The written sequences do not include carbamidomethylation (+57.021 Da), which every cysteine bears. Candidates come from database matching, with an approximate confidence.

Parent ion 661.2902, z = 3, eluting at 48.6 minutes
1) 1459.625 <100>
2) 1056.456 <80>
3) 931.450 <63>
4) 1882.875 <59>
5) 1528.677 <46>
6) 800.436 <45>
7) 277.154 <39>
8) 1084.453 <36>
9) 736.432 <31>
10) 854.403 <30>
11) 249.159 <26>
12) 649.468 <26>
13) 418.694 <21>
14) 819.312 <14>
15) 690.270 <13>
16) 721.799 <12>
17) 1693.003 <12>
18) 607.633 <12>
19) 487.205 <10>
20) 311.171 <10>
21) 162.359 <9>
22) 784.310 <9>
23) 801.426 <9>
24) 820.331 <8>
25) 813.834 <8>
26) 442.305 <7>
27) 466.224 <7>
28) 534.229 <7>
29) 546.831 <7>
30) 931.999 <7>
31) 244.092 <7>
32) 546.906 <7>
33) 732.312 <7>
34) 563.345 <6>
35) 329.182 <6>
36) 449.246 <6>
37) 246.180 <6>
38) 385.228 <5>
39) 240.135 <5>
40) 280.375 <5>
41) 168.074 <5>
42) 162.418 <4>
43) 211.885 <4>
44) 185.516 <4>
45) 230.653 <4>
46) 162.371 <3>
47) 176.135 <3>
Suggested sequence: SDSREDEVS(+79.97)PPM(+15.99)NPVVK - 0.90
Mods: phosphorylation on S9 and oxidation on M12; Molecular formula: C78H129N22O34PS; Precursor mass error: -0.6 ppm; Share of listed intensity explained: 20%; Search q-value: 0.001; Order not shown by the fragments: S1-D6, V8-S9, P11-N13, P14-V15, V16-K17
Annotation: 800.44 = y7, 1084.45 = b10-H3PO4, 736.43 = y7-CH4SO, 819.31 = b7, 690.27 = b6, 721.80 = b13-H3PO4^2+, 442.31 = y4, 449.25 = y8^2+, 246.18 = y2

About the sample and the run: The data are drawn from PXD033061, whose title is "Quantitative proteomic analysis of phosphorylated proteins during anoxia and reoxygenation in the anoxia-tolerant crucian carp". The sample derives from Carassius carassius. Experimental condition: material: brain; extract: phosphopeptides (TiO2 enrichment). Digest: trypsin. Instrument used: Q Exactive.